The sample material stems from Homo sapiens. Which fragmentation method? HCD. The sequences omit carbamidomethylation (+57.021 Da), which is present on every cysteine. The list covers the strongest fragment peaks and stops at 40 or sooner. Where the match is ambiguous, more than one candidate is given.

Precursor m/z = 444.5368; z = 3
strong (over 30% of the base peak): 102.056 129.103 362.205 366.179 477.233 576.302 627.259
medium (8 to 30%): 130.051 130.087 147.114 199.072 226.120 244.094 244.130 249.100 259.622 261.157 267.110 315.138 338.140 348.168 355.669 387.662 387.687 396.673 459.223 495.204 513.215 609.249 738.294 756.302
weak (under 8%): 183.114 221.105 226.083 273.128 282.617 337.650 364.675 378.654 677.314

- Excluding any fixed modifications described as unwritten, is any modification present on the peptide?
  Yes. What should be reported: oxidation on M4.

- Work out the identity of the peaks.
  - 147.114: y(1)
- 261.157: y(2)
- 362.205: y(3)
- 477.233: y(4)
- 576.302: y(5)
- 267.110: b(2)
- 366.179: b(3)
- 513.215: b(4)
- 627.259: b(5)
- 756.302: b(6)
- 378.654: b(6) 2+
- 129.103: y(1)-H2O
- 130.087: y(1)-NH3
- 244.130: y(2)-NH3
- 459.223: y(4)-H2O
- 249.100: b(2)-H2O
- 348.168: b(3)-H2O
- 495.204: b(4)-H2O
- 609.249: b(5)-H2O
- 738.294: b(6)-H2O
- 102.056: a(1)
- 226.083: int(NE-H2O)
- 244.094: int(NE)

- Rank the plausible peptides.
  EHVM[Oxidation]NEVDTNK (confidence 0.90)

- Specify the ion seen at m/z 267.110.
  The ion observed at m/z 267.110 is b(2). It represents the first 2 residues (EH), charge 1+.

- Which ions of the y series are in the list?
  y1, y2, y3, y4 and y5.

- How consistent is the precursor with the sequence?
  The deviation from the calculated m/z of 444.5347 is +4.7 ppm.

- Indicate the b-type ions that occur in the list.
  b2, b3, b4, b5 and b6.